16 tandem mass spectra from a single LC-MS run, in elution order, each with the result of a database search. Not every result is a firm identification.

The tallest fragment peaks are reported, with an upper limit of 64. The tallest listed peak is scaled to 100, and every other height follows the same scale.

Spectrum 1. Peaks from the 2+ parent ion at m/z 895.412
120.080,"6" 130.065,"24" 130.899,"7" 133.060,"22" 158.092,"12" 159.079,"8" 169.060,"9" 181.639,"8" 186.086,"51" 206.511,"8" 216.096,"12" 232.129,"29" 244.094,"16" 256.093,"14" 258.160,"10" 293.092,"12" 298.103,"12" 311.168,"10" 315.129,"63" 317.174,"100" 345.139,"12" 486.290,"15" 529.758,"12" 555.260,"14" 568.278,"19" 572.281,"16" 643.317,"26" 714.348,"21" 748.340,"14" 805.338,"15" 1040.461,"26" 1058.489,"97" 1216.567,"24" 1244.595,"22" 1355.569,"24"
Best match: NAEPGVGFNAATNEWVN (probable)
Explained intensity: 36%
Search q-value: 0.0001
Peak identities: 315.129 = b3, 186.086 = b2, 232.129 = y2, 1355.569 = b14-NH3, 133.060 = y1, 568.278 = b6, 572.281 = internal PGVGFN, 345.139 = internal TNE, 158.092 = a2, 298.103 = b3-NH3, 311.168 = internal PGVG, 169.060 = b2-NH3, 120.080 = imm F

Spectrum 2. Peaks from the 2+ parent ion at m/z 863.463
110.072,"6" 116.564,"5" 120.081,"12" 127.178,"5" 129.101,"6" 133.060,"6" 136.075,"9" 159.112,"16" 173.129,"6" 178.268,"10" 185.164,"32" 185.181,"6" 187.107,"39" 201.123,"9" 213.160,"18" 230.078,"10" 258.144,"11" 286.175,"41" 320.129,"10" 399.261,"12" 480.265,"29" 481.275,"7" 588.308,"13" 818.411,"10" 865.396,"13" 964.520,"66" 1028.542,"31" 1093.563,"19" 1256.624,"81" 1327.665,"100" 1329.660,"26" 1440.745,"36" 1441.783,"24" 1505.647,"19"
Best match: SVVIAYEPIWAIGTGK + a sodium ion in place of a proton (+21.982 Da) (site open) (uncertain)
Peak identities: 1327.665 = y12, 1256.624 = y11, 286.175 = b3, 187.107 = b2, 1440.745 = y13, 185.164 = internal VI-CO, 1093.563 = y10, 213.160 = internal VI, 159.112 = a2, 399.261 = b4, 136.075 = imm Y, 129.101 = y1-H2O

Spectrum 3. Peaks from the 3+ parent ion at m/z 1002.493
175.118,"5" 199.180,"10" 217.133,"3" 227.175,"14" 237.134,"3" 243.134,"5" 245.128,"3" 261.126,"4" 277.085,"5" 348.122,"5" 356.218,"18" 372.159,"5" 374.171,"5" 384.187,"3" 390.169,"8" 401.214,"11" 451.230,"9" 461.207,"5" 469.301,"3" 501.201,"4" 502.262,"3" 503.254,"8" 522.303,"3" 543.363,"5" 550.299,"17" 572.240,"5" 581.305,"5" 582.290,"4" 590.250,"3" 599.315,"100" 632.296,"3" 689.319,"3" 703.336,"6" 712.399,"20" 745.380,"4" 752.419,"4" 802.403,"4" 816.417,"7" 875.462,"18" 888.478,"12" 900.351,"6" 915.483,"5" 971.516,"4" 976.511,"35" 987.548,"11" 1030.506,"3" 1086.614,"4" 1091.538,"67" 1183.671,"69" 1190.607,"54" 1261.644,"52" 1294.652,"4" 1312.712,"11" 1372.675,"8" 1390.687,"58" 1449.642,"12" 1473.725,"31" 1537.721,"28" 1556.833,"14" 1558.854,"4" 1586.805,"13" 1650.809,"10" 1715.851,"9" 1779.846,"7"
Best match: HVDVVPAGDGWDSNPFEPVVTEDAIIAR (probable)
Explained intensity: 20%
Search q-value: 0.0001
Peak identities: 1183.671 = y11, 550.299 = b5, 1556.833 = y14, 888.478 = y8, 1449.642 = b14, 987.548 = y9, 1312.712 = y12, 451.230 = b4, 175.118 = y1, 543.363 = y5, 1086.614 = y10, 522.303 = a5, 237.134 = b2

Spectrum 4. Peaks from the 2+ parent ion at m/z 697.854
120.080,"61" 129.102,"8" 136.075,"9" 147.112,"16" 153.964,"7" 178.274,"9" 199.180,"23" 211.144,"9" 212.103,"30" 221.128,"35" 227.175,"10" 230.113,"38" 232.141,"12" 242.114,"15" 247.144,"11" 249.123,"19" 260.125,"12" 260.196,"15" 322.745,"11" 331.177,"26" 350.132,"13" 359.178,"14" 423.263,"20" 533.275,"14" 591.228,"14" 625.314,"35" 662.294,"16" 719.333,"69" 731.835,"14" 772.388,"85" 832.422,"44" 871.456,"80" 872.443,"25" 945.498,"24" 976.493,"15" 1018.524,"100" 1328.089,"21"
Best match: GATFFVFSDYLK (secure)
Explained intensity: 59%
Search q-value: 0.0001
Peak identities: 1018.524 = y8, 772.388 = y6, 871.456 = y7, 120.080 = imm F, 230.113 = b3, 625.314 = y5, 221.128 = internal TF-CO, 212.103 = b3-H2O, 423.263 = y3, 249.123 = internal TF, 147.112 = y1, 260.196 = y2, 350.132 = internal FSD, 247.144 = internal FV, 136.075 = imm Y, 129.102 = y1-H2O

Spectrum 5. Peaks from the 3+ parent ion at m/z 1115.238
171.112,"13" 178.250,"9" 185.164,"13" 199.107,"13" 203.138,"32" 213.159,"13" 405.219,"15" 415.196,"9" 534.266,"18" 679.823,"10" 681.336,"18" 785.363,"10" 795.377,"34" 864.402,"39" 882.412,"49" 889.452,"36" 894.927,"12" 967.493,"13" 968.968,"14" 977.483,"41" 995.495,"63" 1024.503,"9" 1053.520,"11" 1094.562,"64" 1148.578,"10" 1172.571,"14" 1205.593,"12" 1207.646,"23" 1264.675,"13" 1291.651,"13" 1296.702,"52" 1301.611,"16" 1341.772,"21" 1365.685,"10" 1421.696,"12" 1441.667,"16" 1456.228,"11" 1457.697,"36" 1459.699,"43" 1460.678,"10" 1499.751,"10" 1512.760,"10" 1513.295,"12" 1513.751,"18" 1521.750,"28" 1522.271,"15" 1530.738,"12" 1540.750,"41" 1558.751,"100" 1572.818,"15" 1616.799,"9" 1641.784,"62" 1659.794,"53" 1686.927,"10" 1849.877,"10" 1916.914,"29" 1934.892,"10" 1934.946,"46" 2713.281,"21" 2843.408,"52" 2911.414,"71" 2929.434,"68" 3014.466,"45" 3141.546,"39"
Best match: TPSFSVNRPGEETGVTFAGIPLGHEFNSLVLA (probable)
Explained intensity: 53%
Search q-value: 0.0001
Peak identities: 1558.751 = b15, 2911.414 = b28-H2O, 2929.434 = b28, 1641.784 = b16-H2O, 1659.794 = b16, 1296.702 = y12, 1934.946 = b19, 1459.699 = b14, 1540.750 = b15-H2O, 3141.546 = b30, 889.452 = b8, 203.138 = y2, 1916.914 = b19-H2O, 1521.750 = b29 2+, 681.336 = internal PLGHEF, 534.266 = internal PLGHE, 1441.667 = b14-H2O, 1301.611 = b12, 1172.571 = b11, 171.112 = a2, 213.159 = internal LV, 199.107 = b2, 185.164 = internal LV-CO, 894.927 = b17-H2O 2+, 1421.696 = b27 2+, 1512.760 = b29-H2O 2+, 1024.503 = b20 2+, 415.196 = b4-H2O

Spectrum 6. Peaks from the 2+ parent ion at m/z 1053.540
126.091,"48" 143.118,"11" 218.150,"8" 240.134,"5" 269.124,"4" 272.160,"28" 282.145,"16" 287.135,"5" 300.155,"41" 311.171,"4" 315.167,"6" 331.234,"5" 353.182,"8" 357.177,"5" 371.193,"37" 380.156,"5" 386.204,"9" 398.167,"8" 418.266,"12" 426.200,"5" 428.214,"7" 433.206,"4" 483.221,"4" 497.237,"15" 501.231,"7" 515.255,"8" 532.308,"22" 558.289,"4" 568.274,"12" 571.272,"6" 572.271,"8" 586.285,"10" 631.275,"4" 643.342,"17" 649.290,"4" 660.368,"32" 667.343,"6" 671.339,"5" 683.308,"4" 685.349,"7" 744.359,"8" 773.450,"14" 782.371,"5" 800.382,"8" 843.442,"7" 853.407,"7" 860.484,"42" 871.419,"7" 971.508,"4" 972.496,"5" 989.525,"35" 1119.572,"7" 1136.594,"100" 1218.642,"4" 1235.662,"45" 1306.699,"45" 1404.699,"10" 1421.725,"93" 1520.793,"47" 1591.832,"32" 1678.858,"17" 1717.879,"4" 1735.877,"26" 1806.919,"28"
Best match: K(ac)EAGSAVDAVFESIQNSLAK (favoured); (ac)-KEAGSAVDAVFESIQNSLAK (outside chance)
The peaks do not settle the modification site.
Peak identities (first sequence): 1136.594 = y10, 1421.725 = y13, 126.091 = imm K(ac)-NH3, 1520.793 = y14, 1235.662 = y11, 1306.699 = y12, 860.484 = y8, 300.155 = b2, 371.193 = b3, 989.525 = y9, 1591.832 = y15, 660.368 = y6, 272.160 = a2, 1806.919 = y18, 1735.877 = y17, 532.308 = y5, 643.342 = y6-NH3, 1678.858 = y16, 282.145 = b2-H2O, 497.237 = b5-H2O, 773.450 = y7, 568.274 = b6-H2O, 418.266 = y4, 143.118 = a1, 586.285 = b6, 1404.699 = y13-NH3, 386.204 = internal NSLA, 353.182 = b3-H2O, 800.382 = b8, 218.150 = y2, 853.407 = b9-H2O, 1119.572 = y10-NH3, 685.349 = b7, 871.419 = b9, 428.214 = b4, 315.167 = internal NSL, 667.343 = b7-H2O, 782.371 = b8-H2O, 357.177 = internal AVDA, 972.496 = y9-NH3, 287.135 = internal AGSA, 331.234 = y3, 558.289 = a6, 433.206 = internal DAVF, 971.508 = y9-H2O, 1717.879 = y17-H2O, 1218.642 = y11-NH3

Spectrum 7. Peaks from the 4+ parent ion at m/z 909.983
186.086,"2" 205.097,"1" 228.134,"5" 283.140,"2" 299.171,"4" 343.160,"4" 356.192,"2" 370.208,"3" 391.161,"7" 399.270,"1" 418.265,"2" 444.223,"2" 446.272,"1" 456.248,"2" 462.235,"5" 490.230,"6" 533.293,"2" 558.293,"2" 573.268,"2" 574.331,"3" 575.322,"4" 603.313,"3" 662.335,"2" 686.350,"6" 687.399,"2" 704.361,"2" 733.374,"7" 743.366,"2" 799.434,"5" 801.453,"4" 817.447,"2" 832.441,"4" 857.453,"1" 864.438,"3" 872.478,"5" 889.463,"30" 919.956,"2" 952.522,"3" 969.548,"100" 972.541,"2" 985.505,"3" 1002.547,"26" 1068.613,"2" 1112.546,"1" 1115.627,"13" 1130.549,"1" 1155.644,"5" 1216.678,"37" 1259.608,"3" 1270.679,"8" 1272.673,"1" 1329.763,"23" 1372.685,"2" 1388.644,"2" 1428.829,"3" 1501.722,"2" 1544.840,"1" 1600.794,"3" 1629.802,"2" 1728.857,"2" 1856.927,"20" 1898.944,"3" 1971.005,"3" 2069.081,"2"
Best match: none found

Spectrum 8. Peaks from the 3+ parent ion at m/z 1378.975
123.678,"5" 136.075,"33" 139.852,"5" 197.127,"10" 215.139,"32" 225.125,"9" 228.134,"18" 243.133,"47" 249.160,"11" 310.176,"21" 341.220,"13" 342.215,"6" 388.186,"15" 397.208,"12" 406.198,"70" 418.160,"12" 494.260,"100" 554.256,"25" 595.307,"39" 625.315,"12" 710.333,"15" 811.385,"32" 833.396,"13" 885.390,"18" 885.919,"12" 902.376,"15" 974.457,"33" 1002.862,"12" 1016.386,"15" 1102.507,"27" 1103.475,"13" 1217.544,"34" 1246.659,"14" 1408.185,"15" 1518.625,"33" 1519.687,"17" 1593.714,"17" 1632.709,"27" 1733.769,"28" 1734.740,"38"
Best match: EIYIPLNNDAM(ox)EN(deam)GDLGAINLLTNSDVDQYTDTPSYK via the M+1 peak (uncertain); EIYIPLNNDAM(ox)ENGDLGAIN(deam)LLTNSDVDQYTDTPSYK via the M+1 peak (outside chance); EIYIPLNN(deam)DAM(ox)ENGDLGAINLLTNSDVDQYTDTPSYK via the M+1 peak (outside chance); EIYIPLN(deam)NDAM(ox)ENGDLGAINLLTNSDVDQYTDTPSYK via the M+1 peak (outside chance)
Peak identities (first sequence): 494.260 = y4, 406.198 = b3, 243.133 = b2, 595.307 = y5, 1217.544 = y10, 136.075 = imm Y, 974.457 = y8, 215.139 = a2, 811.385 = y7, 1733.769 = y15, 1632.709 = y14, 1102.507 = y9, 554.256 = internal PLNND, 310.176 = y2, 228.134 = internal LN, 388.186 = b3-H2O, 710.333 = y6, 341.220 = internal INL, 397.208 = y3, 418.160 = internal TNSD, 225.125 = b2-H2O

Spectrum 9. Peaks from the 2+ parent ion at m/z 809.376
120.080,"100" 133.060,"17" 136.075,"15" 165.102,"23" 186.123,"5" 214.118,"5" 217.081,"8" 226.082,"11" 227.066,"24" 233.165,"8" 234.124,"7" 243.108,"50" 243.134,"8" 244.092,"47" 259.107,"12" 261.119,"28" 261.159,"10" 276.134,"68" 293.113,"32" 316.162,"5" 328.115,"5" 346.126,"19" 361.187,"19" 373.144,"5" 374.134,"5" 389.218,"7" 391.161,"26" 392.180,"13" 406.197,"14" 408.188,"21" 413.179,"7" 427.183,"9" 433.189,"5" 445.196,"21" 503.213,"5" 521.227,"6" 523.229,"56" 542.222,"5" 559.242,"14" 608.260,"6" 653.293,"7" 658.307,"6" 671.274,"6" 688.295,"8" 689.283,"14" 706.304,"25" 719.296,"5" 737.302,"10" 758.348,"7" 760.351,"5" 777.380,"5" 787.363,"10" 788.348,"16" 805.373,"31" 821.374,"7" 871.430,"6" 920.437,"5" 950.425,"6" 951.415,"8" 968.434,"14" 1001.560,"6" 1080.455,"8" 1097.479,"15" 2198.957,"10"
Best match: FNVSEEVYEIFQN (secure)
Explained intensity: 73%
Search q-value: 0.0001
Peak identities: 120.080 = imm F, 276.134 = internal FQ, 243.108 = y2-H2O, 244.092 = y2-NH3, 293.113 = internal YE, 805.373 = b7, 261.119 = y2, 391.161 = y3-NH3, 706.304 = b6, 408.188 = y3, 445.196 = internal VSEE, 346.126 = internal SEE, 361.187 = b3, 133.060 = y1, 788.348 = b7-NH3, 1097.479 = b9, 136.075 = imm Y, 689.283 = b6-NH3, 406.197 = internal YEI, 968.434 = b8, 392.180 = internal EVY, 261.159 = internal IF, 787.363 = b7-H2O, 951.415 = b8-NH3, 233.165 = internal IF-CO, 243.134 = internal EI, 688.295 = b6-H2O, 217.081 = internal SE, 1080.455 = b9-NH3, 389.218 = internal IFQ, 234.124 = a2, 950.425 = b8-H2O, 521.227 = internal EEVY, 328.115 = internal SEE-H2O, 186.123 = internal NV-CO, 214.118 = internal NV, 777.380 = a7

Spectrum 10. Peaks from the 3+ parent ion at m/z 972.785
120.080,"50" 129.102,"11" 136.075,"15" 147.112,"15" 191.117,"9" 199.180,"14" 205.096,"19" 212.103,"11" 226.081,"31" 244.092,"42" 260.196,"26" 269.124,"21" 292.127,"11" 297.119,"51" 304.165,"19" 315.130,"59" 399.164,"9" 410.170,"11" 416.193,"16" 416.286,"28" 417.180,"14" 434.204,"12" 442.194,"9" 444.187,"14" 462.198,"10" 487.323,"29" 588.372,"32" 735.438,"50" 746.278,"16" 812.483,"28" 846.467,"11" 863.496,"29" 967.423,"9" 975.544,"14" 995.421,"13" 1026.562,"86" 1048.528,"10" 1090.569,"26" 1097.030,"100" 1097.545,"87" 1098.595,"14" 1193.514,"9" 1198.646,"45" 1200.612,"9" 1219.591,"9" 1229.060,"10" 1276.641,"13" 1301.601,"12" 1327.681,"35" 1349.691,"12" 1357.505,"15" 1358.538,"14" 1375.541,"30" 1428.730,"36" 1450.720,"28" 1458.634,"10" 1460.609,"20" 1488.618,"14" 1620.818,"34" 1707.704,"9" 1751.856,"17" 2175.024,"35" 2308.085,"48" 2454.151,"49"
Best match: no peptide assigned

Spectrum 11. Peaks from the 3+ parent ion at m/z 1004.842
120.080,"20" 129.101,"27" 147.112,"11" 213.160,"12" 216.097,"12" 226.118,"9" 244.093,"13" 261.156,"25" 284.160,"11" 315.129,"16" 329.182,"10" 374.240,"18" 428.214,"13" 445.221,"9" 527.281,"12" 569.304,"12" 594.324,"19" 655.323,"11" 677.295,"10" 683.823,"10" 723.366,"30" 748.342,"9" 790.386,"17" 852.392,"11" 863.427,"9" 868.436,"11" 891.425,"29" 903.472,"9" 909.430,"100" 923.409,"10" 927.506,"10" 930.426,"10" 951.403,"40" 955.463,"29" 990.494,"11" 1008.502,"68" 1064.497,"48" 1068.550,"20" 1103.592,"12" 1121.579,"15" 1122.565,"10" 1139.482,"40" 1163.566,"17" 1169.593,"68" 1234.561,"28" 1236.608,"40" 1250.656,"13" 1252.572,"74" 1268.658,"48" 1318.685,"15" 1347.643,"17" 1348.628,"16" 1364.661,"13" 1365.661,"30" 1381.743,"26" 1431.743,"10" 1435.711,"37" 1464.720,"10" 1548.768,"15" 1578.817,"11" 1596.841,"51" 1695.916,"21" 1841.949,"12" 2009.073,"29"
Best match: STLPM(ox)FGTC(cam)AGLIVLAQDIVGEEGYLNK (secure)
Explained intensity: 53%
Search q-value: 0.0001
Peak identities: 909.430 = y8, 1252.572 = b12, 1008.502 = y9, 1139.482 = b11, 1236.608 = y11, 1435.711 = y13, 723.366 = y6, 1365.661 = b13, 891.425 = y8-H2O, 1234.561 = b12-H2O, 129.101 = y1-H2O, 261.156 = y2, 120.080 = imm F, 594.324 = y5, 374.240 = y3, 1347.643 = b13-H2O, 315.129 = internal AQD, 1548.768 = y14, 1121.579 = y10, 1364.661 = y12, 244.093 = internal QD, 428.214 = internal LAQD, 216.097 = internal QD-CO, 213.160 = internal IV, 147.112 = y1, 990.494 = y9-H2O, 284.160 = b3-H2O, 1464.720 = b14

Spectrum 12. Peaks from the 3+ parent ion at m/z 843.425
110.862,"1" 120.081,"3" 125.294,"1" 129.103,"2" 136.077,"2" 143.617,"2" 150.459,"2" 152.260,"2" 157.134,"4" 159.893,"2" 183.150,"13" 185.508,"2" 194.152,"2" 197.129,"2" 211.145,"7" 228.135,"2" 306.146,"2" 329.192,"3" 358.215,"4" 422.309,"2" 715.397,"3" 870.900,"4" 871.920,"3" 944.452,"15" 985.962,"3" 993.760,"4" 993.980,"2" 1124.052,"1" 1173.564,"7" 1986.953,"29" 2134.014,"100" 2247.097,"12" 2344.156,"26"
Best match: AIPIFVFLNDQFEQETVWGPR with a sodium ion in place of a proton (+21.982 Da) (unlocalised) (uncertain)
Peak identities: 2134.014 = y17, 1986.953 = y16, 2344.156 = y19, 944.452 = y15 2+, 183.150 = internal IP-CO, 2247.097 = y18, 211.145 = internal IP, 870.900 = y14 2+, 157.134 = a2, 358.215 = internal PIF, 715.397 = y6, 120.081 = imm F, 329.192 = y3, 228.135 = internal LN, 993.980 = y16 2+, 1124.052 = y18 2+

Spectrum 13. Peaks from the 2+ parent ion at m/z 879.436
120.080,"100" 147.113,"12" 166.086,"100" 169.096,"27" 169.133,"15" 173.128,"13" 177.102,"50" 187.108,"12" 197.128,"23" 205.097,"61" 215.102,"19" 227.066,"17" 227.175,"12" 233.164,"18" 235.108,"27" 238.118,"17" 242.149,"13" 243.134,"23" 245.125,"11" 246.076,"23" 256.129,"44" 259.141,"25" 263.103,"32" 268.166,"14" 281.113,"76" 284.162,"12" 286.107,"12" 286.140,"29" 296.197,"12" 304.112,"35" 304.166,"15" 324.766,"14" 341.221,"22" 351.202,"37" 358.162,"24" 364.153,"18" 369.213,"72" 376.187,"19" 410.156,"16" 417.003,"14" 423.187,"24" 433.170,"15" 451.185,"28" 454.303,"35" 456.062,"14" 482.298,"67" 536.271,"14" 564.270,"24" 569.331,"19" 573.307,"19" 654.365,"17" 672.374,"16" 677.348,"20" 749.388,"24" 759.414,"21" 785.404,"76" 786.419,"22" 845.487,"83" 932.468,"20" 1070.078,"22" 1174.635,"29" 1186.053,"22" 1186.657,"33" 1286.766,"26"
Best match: GFVPASLISTDFIEDF (probable)
Explained intensity: 45%
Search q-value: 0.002
Peak identities: 120.080 = imm F, 166.086 = y1, 281.113 = y2, 369.213 = internal PASL, 482.298 = internal PASLI, 205.097 = b2, 177.102 = a2, 256.129 = internal PAS, 304.112 = internal STD, 263.103 = y2-H2O, 451.185 = internal STDF, 358.162 = internal IED, 376.187 = internal DFI, 569.331 = internal PASLIS, 654.365 = b7-H2O, 238.118 = internal PAS-H2O, 672.374 = b7, 410.156 = y3, 304.166 = b3, 268.166 = internal VPA

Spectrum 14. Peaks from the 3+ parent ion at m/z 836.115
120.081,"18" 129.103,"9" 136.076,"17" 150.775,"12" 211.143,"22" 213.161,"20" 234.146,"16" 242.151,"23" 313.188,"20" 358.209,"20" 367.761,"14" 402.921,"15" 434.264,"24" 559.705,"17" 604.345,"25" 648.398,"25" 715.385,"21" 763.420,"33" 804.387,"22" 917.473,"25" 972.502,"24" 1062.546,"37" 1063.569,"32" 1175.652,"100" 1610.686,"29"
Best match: IQAALEYGAVDTVIDAIDTIVTSK (probable)
Explained intensity: 50%
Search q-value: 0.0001
Peak identities: 1175.652 = y11, 763.420 = y7, 648.398 = y6, 917.473 = b9, 434.264 = y4, 242.151 = b2, 313.188 = b3, 213.161 = internal VI, 136.076 = imm Y, 234.146 = y2, 129.103 = y1-H2O

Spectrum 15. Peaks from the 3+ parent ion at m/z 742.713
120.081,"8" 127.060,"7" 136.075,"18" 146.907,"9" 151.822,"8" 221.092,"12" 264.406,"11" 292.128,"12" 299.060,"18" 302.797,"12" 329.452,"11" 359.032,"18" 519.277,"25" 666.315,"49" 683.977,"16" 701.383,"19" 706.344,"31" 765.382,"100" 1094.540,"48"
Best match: YGAVDTVIEAIDTIVM(ox)SK(ac)DK (uncertain)
Peak identities: 765.382 = y6, 666.315 = y5, 1094.540 = y9, 706.344 = b7, 519.277 = y4, 701.383 = y6-CH4SO, 136.075 = imm Y, 292.128 = b3, 221.092 = b2

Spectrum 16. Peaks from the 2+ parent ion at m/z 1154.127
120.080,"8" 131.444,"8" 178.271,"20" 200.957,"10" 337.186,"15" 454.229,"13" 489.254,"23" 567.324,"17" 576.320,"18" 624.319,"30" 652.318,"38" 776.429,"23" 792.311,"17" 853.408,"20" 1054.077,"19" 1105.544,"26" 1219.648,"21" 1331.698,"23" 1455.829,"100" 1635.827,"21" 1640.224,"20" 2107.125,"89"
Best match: SLPPFFYPLNELISIGQMIK (uncertain)
Peak identities: 1455.829 = y13, 2107.125 = y18, 652.318 = internal PPFFY, 776.429 = y7, 489.254 = internal PPFF, 1054.077 = y18 2+, 576.320 = y5, 454.229 = internal PLNE, 120.080 = imm F

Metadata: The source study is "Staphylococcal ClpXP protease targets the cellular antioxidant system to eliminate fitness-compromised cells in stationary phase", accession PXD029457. Source species: Staphylococcus aureus. The digesting enzyme was trypsin. Acquisition instrument: Orbitrap Fusion Lumos.